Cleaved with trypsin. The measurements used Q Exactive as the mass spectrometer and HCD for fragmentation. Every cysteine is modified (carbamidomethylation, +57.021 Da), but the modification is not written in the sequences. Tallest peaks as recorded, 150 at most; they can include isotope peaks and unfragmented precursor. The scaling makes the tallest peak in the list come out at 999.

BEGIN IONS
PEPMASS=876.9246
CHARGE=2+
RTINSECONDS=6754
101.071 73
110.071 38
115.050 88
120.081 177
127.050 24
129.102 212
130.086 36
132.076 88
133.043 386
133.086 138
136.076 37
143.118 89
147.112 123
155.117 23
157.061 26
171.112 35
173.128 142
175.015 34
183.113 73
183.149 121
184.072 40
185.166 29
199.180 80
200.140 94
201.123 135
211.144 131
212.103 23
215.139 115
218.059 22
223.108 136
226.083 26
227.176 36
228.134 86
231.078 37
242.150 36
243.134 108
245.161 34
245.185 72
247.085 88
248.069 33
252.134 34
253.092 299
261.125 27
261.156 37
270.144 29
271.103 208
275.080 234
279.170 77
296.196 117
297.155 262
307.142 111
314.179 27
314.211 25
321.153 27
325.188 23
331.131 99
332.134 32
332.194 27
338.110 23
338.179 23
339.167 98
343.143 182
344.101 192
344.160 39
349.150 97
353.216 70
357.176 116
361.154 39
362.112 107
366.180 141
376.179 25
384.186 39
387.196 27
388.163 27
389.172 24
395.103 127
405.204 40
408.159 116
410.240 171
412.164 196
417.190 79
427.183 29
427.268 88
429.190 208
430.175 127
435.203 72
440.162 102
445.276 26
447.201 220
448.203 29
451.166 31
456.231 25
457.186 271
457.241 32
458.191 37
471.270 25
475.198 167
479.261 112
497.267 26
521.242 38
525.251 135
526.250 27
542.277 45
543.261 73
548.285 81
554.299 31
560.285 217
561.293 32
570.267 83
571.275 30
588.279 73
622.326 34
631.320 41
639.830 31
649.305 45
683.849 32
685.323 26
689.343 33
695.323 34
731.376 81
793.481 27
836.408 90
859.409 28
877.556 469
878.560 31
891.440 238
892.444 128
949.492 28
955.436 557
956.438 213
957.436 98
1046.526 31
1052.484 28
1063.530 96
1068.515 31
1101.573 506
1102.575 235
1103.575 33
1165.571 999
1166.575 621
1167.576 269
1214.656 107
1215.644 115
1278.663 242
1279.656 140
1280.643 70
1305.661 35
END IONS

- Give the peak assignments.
  147.11 y1 +K
307.14 y2 +C
435.20 y3 +Q
548.29 y4 +I
695.32 y5 +M(+15.99)
955.44 y7 +PY
1068.52 y8 +L
1165.57 y9 +P
1278.66 y10 +L
639.83 y10++
115.05 b2 +GG
275.08 b3 +C
362.11 b4 +S
475.20 b5 +I
588.28 b6 +L
129.10 y1-H2O
130.09 y1-NH3
417.19 y3-H2O
891.44 y7-CH4SO
1101.57 y9-CH4SO
1214.66 y10-CH4SO
631.32 y10-NH3++
731.38 y12-NH3++
344.10 b4-H2O
457.19 b5-H2O
570.27 b6-H2O
247.09 a3
447.20 a5
560.29 a6
343.14 internal CSI-H2O
361.15 internal CSI
408.16 internal PYM(+15.99)
521.24 internal LPYM(+15.99)
101.07 immonium Q
133.04 immonium C(cam)
136.08 immonium Y
448.20 a5 M+1
458.19 b5-H2O M+1
561.29 a6 M+1
571.28 b6-H2O M+1
892.44 y7-CH4SO M+1
956.44 y7 M+1
957.44 y7 M+2
1102.58 y9-CH4SO M+1
1103.58 y9-CH4SO M+2
1166.58 y9 M+1
1167.58 y9 M+2
1279.66 y10 M+1

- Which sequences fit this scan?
  1) GGCSILPLPYM(+15.99)IQCK [firm, 99%]

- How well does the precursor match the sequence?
  The calculated m/z equals 876.9277; accordingly, the error equals -3.5 ppm.

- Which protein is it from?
  Proactivator polypeptide-like 1 (PSAPL1, Q6NUJ1), residues 425 to 439.